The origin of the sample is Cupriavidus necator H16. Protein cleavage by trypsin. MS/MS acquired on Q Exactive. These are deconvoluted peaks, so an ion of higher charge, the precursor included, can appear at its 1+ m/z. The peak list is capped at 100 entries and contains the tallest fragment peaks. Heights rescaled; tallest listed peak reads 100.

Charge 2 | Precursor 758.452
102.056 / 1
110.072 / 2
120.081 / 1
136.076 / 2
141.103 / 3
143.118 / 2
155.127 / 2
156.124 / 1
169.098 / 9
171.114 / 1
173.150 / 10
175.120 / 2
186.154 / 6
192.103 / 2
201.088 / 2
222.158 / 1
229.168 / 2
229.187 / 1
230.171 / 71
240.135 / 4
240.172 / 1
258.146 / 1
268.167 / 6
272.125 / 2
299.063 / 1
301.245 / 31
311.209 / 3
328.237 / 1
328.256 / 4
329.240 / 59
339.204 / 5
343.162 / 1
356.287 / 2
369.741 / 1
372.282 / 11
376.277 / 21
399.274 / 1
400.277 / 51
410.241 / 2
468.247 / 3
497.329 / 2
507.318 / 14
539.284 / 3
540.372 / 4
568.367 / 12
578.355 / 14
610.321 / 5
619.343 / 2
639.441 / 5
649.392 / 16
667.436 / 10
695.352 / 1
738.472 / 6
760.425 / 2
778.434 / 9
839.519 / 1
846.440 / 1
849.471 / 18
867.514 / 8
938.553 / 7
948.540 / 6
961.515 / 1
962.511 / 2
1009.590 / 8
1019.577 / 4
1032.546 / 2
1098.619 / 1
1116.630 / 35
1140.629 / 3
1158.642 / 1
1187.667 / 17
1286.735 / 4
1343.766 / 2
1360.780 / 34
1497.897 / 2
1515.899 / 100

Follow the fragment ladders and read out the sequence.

Neutral precursor mass: 1514.889 Da, from m/z 758.452 at charge 2+.

Series: y; read from: C-terminus; start: water plus a proton (19.018):
y1 376.277: +357.259 = K(+229.16)
y2 507.318: +131.041 = M
y3 578.355: +71.037 = A
y4 649.392: +71.037 = A
y5 778.434: +129.042 = E
y6 849.471: +71.037 = A
y7 948.540: +99.069 = V
y8 1019.577: +71.037 = A
y9 1116.630: +97.053 = P
y10 1187.667: +71.037 = A
Mass difference, last y ion to MH+: 328.23 = V with the terminal +229.16

b series (read from the N-terminus; start 1.007, a proton):
b1 329.240: +328.233 = V with the terminal +229.16
b2 400.277: +71.037 = A
b3 497.329: +97.052 = P
b4 568.367: +71.038 = A
b5 667.436: +99.069 = V
b6 738.472: +71.036 = A
b7 867.514: +129.042 = E
b8 938.553: +71.039 = A
b9 1009.590: +71.037 = A
b10 1140.629: +131.039 = M
From the last b ion to the whole peptide (MH+ - H2O): 357.26 = K(+229.16)

The peptide in the match is (tmt)-VAPAVAEAAMK(tmt), at 1514.890 Da by calculation.

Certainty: 99%
Peaks accounted for: y1 at 376.277, y2 at 507.318, y3 at 578.355, y4 at 649.392, y5 at 778.434, y6 at 849.471, y7 at 948.540, y8 at 1019.577, y9 at 1116.630, y10 at 1187.667, b1 at 329.240, b2 at 400.277, b3 at 497.329, b4 at 568.367, b5 at 667.436, b6 at 738.472, b7 at 867.514, b8 at 938.553, b9 at 1009.590, b10 at 1140.629, y5-H2O at 760.425, y9-H2O at 1098.619, a1 at 301.245, a2 at 372.282, a4 at 540.372, a5 at 639.441, a7 at 839.519, precursor at 1515.899, internal-AP-CO at 141.103, internal-AV-CO at 143.118, internal-AP at 169.098, internal-AV at 171.114, internal-AE at 201.088, internal-APA at 240.135, internal-PAV at 268.167, internal-AEA at 272.125, internal-APAV at 339.204, internal-AEAA at 343.162, internal-PAVAE at 468.247, internal-PAVAEA at 539.284, E immonium at 102.056, tag ion at 230.171